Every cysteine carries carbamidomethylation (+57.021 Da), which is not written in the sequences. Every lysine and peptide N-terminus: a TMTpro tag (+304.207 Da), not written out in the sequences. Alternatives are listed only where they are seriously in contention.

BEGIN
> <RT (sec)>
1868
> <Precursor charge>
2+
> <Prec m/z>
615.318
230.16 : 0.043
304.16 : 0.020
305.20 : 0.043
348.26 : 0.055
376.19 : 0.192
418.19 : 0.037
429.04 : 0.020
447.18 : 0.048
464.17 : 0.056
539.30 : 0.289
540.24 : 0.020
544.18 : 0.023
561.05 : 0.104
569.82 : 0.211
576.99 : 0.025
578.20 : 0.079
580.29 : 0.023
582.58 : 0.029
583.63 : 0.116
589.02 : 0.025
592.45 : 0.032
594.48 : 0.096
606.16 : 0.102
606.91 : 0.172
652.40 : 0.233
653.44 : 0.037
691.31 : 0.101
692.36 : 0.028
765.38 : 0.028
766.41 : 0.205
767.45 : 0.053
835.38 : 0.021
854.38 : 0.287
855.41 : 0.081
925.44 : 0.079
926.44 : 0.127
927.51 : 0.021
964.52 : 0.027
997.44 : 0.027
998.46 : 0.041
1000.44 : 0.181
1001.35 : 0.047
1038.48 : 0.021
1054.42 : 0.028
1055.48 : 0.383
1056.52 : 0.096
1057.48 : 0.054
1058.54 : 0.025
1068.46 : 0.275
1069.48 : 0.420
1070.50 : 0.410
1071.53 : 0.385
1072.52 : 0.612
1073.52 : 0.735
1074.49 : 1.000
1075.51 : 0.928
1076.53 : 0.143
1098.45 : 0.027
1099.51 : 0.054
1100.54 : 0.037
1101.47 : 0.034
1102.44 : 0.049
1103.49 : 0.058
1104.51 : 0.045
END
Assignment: AYLNCER
Assignment confidence: secure, 99%
Modified residues: only the fixed ones; Chemical formula: C46[13C]7H85N13[15N]2O16S; Calculated monoisotopic mass: 1228.6195 Da; Intensity explained: 27%; Bonds covered: 6 of 6; Order not fixed by the main ion series: none
Fragment annotation: 304.16 -> y(2), 348.26 -> a(1), 376.19 -> b(1), 447.18 -> y(3)-NH3, 464.17 -> y(3), 539.30 -> b(2), 540.24 -> b(2) 13C, 578.20 -> y(4), 606.16 -> precursor-H2O²⁺, 652.40 -> b(3), 653.44 -> b(3) 13C, 691.31 -> y(5), 692.36 -> y(5) 13C, 766.41 -> b(4), 767.45 -> b(4) 13C, 854.38 -> y(6), 855.41 -> y(6) 13C, 926.44 -> b(5), 927.51 -> b(5) 13C, 1038.48 -> b(6)-NH3, 1055.48 -> b(6), 1056.52 -> b(6) 13C

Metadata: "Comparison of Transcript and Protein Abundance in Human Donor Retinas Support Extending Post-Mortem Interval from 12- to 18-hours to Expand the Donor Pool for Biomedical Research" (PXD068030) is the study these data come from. Sample origin: Homo sapiens. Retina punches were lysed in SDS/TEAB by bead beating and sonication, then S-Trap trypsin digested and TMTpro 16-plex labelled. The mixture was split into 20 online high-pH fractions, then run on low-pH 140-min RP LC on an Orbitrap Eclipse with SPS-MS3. Experimental condition: material: retina (macular punch inferior to fovea); mixed in multiplex: post-mortem interval 12 h and 18 h, 7 donors; fraction: high pH fraction 21% acetonitrile. Proteolysis was carried out with trypsin. Measured on Orbitrap Eclipse (CID). Low-resolution MS/MS; allow 0.5 m/z on fragment masses.